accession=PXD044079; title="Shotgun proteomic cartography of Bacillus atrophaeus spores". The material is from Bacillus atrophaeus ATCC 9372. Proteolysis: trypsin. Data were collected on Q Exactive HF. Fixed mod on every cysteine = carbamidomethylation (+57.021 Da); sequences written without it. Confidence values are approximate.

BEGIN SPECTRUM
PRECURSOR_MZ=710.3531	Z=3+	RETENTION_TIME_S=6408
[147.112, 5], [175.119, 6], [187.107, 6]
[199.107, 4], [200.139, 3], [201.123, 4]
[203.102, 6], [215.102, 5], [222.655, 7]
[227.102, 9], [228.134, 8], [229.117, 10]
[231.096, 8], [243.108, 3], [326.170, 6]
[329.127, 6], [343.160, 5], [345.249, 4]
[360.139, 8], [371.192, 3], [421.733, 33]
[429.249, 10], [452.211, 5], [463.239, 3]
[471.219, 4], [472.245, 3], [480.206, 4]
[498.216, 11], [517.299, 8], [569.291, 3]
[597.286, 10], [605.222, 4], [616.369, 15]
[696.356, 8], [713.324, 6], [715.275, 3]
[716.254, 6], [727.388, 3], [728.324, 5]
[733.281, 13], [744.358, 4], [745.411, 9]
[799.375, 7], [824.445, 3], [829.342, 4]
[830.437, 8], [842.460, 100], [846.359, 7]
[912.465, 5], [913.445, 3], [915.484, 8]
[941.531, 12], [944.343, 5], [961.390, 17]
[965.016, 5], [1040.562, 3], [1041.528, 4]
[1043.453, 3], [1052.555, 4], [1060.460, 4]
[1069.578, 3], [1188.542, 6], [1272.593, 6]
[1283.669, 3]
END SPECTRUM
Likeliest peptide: TEEMNQIDVQVPEVGDVVK (99%)
Modifications: none
Precursor mass error: +0.8 ppm
Explained intensity: 74%
From protein: 30S ribosomal protein S1 (rpsA, A0ABN3ZBF6)
Residues: 2-20
Precursor neutral mass: 2128.037 Da
Order not shown by the fragments: T1-E2, M4-N5, G15-D16
Peak annotations: 147.112 is y1; 187.107 is DV-CO internal; 199.107 is PE-CO internal; 200.139 is VQ-CO internal; 201.123 is ID-CO internal; 203.102 is a2; 215.102 is DV internal; 227.102 is PE internal; 228.134 is VQ internal; 229.117 is ID internal; 231.096 is b2; 243.108 is NQ internal; 326.170 is VPE internal; 343.160 is DVQ internal; 345.249 is y3; 360.139 is b3; 371.192 is VGDV internal; 421.733 is y8++; 471.219 is NQID internal; 498.216 is PEVGD internal; 517.299 is y5; 597.286 is PEVGDV internal; 605.222 is b5; 616.369 is y6; 715.275 is b6-H2O; 716.254 is b6-NH3; 727.388 is y7-H2O; 733.281 is b6; 745.411 is y7; 824.445 is y8-H2O; 829.342 is b7-NH3; 842.460 is y8; 846.359 is b7; 941.531 is y9; 961.390 is b8; 1052.555 is y10-NH3; 1060.460 is b9; 1069.578 is y10; 1283.669 is y12